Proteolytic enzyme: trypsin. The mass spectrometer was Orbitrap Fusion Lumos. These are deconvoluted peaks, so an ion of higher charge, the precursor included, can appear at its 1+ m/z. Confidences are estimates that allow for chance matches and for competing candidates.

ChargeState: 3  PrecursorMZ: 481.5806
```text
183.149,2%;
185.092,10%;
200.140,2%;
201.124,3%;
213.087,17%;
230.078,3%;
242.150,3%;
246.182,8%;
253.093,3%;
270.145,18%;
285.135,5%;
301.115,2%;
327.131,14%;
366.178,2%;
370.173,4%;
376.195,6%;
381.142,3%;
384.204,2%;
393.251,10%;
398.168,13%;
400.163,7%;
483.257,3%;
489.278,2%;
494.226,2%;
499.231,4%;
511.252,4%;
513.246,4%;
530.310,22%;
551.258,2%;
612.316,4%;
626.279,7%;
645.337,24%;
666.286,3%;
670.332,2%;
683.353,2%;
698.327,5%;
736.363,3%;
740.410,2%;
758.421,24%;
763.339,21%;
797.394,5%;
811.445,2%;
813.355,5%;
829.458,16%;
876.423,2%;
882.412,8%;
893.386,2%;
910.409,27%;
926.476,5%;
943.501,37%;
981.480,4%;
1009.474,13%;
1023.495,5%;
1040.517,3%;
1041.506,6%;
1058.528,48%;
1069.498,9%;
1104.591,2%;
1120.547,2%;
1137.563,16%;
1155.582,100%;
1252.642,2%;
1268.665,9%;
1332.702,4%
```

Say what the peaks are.
y2 +VK 246.182
y3 +F 393.251
y4 +H 530.310
y5 +D 645.337
y6 +I 758.421
y7 +A 829.458
y8 +N 943.501
y9 +D 1058.528
y10 +P 1155.582
y11 +L 1268.665
y6-18 740.410
y7-18 811.445
y8-17 926.476
y9-18 1040.517
y9-17 1041.506
y10-18 1137.563
b3-18 270.145
int(PD-28) 185.092
int(SL) 201.124
int(PD) 213.087
int(DN) 230.078
int(DH) 253.093
int(HF) 285.135
int(DNA) 301.115
int(PDN) 327.131
int(IDH) 366.178
int(HFV) 384.204
int(PDNA) 398.168
int(DHF) 400.163
int(DHFV) 499.231
int(PDNAI) 511.252
int(IDHF) 513.246
int(PDNAID) 626.279

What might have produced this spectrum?
- SSLPDNAIDHFVK	99%

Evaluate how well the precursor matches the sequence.
Error -0.1 ppm vs. calculated m/z 481.5807.

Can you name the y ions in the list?
y2, y3, y4, y5, y6, y7, y8, y9, y10 and y11.

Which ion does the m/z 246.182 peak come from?
Peak m/z 246.182 -> y2: the last 2 residues (VK), charge 1+.

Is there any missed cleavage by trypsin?
The peptide contains none.